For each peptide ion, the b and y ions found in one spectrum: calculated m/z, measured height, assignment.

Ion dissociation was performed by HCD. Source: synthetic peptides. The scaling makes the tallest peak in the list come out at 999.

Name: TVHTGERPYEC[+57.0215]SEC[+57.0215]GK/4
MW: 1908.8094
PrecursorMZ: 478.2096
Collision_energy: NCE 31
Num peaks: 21
147.113 656 y1+
201.123 177 b2+
204.134 531 y2+
338.182 398 b3+
364.165 999 y3+
370.639 80 y6++
390.856 132 b10+++
391.201 81 b7++
439.230 87 b4+
439.728 83 b8++
493.208 773 y4+
521.259 758 b9++
570.572 105 y14+++
580.240 975 y5+
585.781 926 b10++
625.294 99 b6+
665.796 176 b11++
709.312 69 b12++
736.301 102 y12++
740.270 301 y6+
786.825 197 y13++

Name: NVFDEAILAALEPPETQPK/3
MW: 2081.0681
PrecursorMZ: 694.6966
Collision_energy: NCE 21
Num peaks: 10
214.119 635 b2+
244.166 162 y2+
361.187 115 b3+
398.714 781 y7++
796.420 999 y7+
861.451 136 y16++
925.463 165 y8+
934.986 380 y17++
1038.547 202 y9+
1044.536 446 b10+

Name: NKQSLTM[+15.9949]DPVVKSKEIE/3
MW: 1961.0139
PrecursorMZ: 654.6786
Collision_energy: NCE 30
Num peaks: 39
148.060 210 y1+
243.145 378 b2+
261.145 182 y2+
367.208 27 y6++
371.204 303 b3+
390.187 14 y3+
416.742 75 y7++
458.236 65 b4+
466.277 21 y8++
467.719 85 b8++
514.803 999 y9++
516.245 41 b9++
518.282 44 y4+
565.779 20 b10++
571.320 115 b5+
572.316 91 y10++
605.314 173 y5+
645.834 65 y11++
672.367 44 b6+
679.361 18 b12++
696.358 176 y12++
722.877 64 b13++
733.409 282 y6+
752.900 82 y13++
786.924 68 b14++
796.416 351 y14++
832.477 265 y7+
851.446 151 b15++
860.445 256 y15++
907.988 16 b16++
924.493 17 y16++
931.546 51 y8+
934.430 279 b8+
1028.599 185 y9+
1130.551 32 b10+
1143.626 59 y10+
1229.620 22 b11+
1290.661 17 y11+
1391.709 18 y12+

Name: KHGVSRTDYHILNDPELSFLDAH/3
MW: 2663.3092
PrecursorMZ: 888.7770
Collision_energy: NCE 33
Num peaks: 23
156.077 999 y1+
227.114 239 y2+
266.161 80 b2+
342.141 157 y3+
455.225 129 y4+
522.765 29 b9++
591.294 532 b10++
602.293 74 y5+
647.836 224 b11++
689.325 104 y6+
704.378 112 b12++
761.400 54 b13++
802.409 146 y7+
810.904 32 y14++
818.913 198 b14++
881.459 172 b8+
931.452 27 y8+
931.961 75 b16++
1028.505 226 y9+
1044.522 70 b9+
1181.581 77 b10+
1219.609 30 b21++
1257.575 28 y11+

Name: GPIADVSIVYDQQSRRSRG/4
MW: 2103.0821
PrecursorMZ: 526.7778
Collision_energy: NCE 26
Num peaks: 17
155.081 221 b2+
268.166 43 b3+
325.513 11 y8+++
487.766 45 y8++
517.938 47 y13+++
545.279 15 y9++
550.961 115 y14+++
589.303 218 y15+++
612.982 999 y16+++
626.811 18 y10++
650.677 563 y17+++
676.345 53 y11++
732.887 38 y12++
776.403 56 y13++
825.937 14 y14++
883.451 22 y15++
918.969 14 y16++

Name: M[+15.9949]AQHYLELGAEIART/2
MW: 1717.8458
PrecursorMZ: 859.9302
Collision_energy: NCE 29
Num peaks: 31
219.080 160 b2+
276.167 72 y2+
347.138 422 b3+
347.204 137 y3+
460.288 232 y4+
484.197 484 b4+
530.250 46 b9++
565.769 18 b10++
589.330 123 y5+
630.290 15 b11++
647.261 419 b5+
660.367 124 y6+
686.865 751 y12++
717.389 730 y7+
750.894 149 y13++
760.345 226 b6+
786.412 143 y14++
800.401 160 b14++
830.473 607 y8+
889.387 201 b7+
959.516 616 y9+
1002.471 112 b8+
1059.493 27 b9+
1072.600 999 y10+
1130.530 37 b10+
1235.663 957 y11+
1259.573 63 b11+
1372.722 515 y12+
1443.694 13 b13+
1500.781 54 y13+
1571.818 19 y14+

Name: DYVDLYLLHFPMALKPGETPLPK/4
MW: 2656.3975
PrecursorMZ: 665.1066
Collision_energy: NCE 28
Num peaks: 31
147.113 8 y1+
244.166 134 y2+
279.098 564 b2+
378.166 103 b3+
419.737 110 y8++
454.302 17 y4+
460.264 7 y13+++
483.785 54 y9++
493.193 49 b4+
509.286 7 y14+++
554.973 46 y15+++
575.845 11 y11++
592.667 38 y16+++
606.277 25 b5+
630.362 98 y17+++
641.365 10 y12++
684.717 275 y18+++
689.892 110 y13++
722.411 222 y19+++
741.414 17 y7+
760.754 901 y20+++
763.426 101 y14++
793.776 999 y21+++
831.955 162 y15++
838.467 420 y8+
848.131 14 y22+++
888.497 99 y16++
945.039 44 y17++
966.562 18 y9+
1026.571 29 y18++
1378.776 20 y13+

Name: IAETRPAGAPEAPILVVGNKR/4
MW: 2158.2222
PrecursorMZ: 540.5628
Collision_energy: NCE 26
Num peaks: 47
175.119 14 y1+
185.128 278 b2+
237.643 2 y4++
286.164 6 b5++
287.177 22 y5++
314.171 19 b3+
332.550 4 y9+++
334.690 3 b6++
336.711 21 y6++
356.229 4 y10+++
370.208 4 b7++
393.253 34 y7++
398.719 9 b8++
417.257 12 y3+
431.594 266 y12+++
434.238 45 b9++
449.795 4 y8++
455.273 6 y13+++
474.278 97 y4+
474.281 97 y14+++
482.764 5 b10++
498.322 178 y9++
530.310 9 y16+++
533.840 61 y10++
547.285 30 b11++
571.320 10 b5+
573.347 102 y5+
582.344 19 y17+++
582.804 39 b12++
598.362 22 y11++
616.027 170 y18+++
631.330 32 b13++
646.888 136 y12++
659.041 999 y19+++
672.415 84 y6+
682.720 941 y20+++
687.872 54 b14++
710.917 10 y14++
744.414 13 b15++
785.499 45 y7+
794.962 15 y16++
796.431 10 b8+
867.468 64 b9+
898.583 10 y8+
995.636 32 y9+
1164.601 5 b12+
1374.738 3 b14+

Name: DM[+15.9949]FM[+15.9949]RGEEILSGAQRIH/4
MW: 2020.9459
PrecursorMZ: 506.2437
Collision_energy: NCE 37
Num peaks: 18
156.077 999 y1+
263.070 106 b2+
269.161 95 y2+
277.164 25 y4++
312.682 60 y5++
341.193 111 y6++
384.709 280 y7++
410.138 33 b3+
425.262 87 y3+
441.251 129 y8++
514.694 33 b8++
553.320 206 y4+
587.302 26 y15+++
624.358 106 y5+
681.379 303 y6+
768.411 569 y7+
881.495 134 y8+
1028.381 38 b8+

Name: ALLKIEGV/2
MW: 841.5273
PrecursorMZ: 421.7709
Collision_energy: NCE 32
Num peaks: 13
118.086 299 y1+
175.108 307 y2+
185.128 581 b2+
298.213 70 b3+
304.150 80 y3+
417.234 197 y4+
426.307 45 b4+
539.392 72 b5+
545.329 629 y5+
658.413 999 y6+
668.434 61 b6+
725.456 79 b7+
771.497 51 y7+

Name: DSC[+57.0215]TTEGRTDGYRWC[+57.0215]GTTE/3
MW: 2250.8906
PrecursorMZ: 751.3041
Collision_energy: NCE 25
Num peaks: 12
148.060 753 y1+
203.066 209 b2+
249.108 643 y2+
363.097 105 b3+
779.839 400 y13++
844.360 228 y14++
894.884 544 y15++
945.408 999 y16++
951.878 194 b16++
1002.402 836 b17++
1025.423 413 y17++
1052.926 426 b18++

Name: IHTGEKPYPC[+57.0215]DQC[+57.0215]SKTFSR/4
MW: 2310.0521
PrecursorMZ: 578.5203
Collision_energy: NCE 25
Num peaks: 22
175.119 12 y1+
251.150 402 b2+
352.198 49 b3+
462.536 66 y11+++
463.740 79 b8++
507.245 62 y8++
510.267 59 y4+
538.262 19 b5+
549.241 73 y13+++
591.940 13 y14+++
592.282 29 b10++
634.954 12 y15+++
644.774 23 y10++
649.795 26 b11++
653.961 121 y16+++
666.357 21 b6+
687.644 999 y17+++
693.300 288 y11++
733.330 16 y18+++
774.832 28 y12++
823.359 69 y13++
837.356 18 b14++

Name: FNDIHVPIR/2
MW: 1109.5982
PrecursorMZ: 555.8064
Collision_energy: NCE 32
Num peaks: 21
175.119 180 y1+
262.119 211 b2+
288.203 19 y2+
311.195 314 y5++
363.682 2 b6++
367.737 184 y6++
377.146 733 b3+
385.256 999 y3+
412.208 2 b7++
425.251 148 y7++
482.272 305 y8++
484.324 565 y4+
490.230 39 b4+
621.383 994 y5+
627.289 228 b5+
726.357 150 b6+
734.467 198 y6+
823.410 6 b7+
849.494 280 y7+
936.494 12 b8+
963.537 73 y8+